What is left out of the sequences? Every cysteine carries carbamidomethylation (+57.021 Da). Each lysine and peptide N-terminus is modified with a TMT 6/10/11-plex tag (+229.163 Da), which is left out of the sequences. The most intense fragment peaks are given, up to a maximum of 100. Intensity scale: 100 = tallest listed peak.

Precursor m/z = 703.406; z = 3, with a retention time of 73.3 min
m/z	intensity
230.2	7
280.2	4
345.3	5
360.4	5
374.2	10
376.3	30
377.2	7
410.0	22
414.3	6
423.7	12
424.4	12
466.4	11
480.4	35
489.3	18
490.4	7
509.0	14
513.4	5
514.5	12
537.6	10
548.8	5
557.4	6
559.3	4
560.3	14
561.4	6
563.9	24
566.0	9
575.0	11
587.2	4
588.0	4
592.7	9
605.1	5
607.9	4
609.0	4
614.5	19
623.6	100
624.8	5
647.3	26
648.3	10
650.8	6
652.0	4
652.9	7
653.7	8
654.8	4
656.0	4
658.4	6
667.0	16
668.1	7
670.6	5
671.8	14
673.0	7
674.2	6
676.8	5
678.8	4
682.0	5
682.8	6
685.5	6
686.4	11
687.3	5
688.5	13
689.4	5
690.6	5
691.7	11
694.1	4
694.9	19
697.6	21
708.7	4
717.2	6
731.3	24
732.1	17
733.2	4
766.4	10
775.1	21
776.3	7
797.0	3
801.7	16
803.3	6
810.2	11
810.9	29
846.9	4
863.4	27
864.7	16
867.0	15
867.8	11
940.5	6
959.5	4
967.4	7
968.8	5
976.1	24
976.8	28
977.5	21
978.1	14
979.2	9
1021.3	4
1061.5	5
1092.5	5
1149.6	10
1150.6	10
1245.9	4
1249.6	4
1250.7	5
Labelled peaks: 376.3 y1 +K | 489.3 y2 +I | 560.3 y3 +A | 647.3 y4 +S | 863.4 y6 +SE | 1092.5 y9 +GGD | 1149.6 y10 +G | 575.0 y10++ | 374.2 b2++ +KC | 423.7 b3++ +V | 959.5 b4 +I | 480.4 b4++ | 509.0 b5++ +G | 566.0 b7++ +GG | 623.6 b8++ +D | 667.0 b9++ +S | 731.3 b10++ +E | 775.1 b11++ +S | 810.2 b12++ +A | 867.0 b13++ +I | 559.3 a1 | 697.6 prec-H2O+++ | 377.2 y1 isotope | 490.4 y2 isotope | 561.4 y3 isotope | 648.3 y4 isotope
Plausible peptides:
- KCVIGGGDSESAIK: high, 99%
Molecular formula: C82[13C]12H161N20[15N]3O28S; Theoretical neutral mass: 2107.1916 Da; Intensity explained: 42%; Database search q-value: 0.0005; Species: Paratrimastix pyriformis; Observed mass: 2107.196 Da; Order not fixed by the main ion series: K1-C2

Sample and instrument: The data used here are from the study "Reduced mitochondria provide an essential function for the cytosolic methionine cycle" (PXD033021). Sample source (organism): Paratrimastix pyriformis. The sample: material: cells; tmt channels: differential centrifugation subcellular fractions (LOPIT). The protein sample was treated with trypsin for digestion. Acquisition details: instrument Orbitrap Fusion, fragmentation CID. Fragment masses are of low resolution, good to about 0.5 m/z.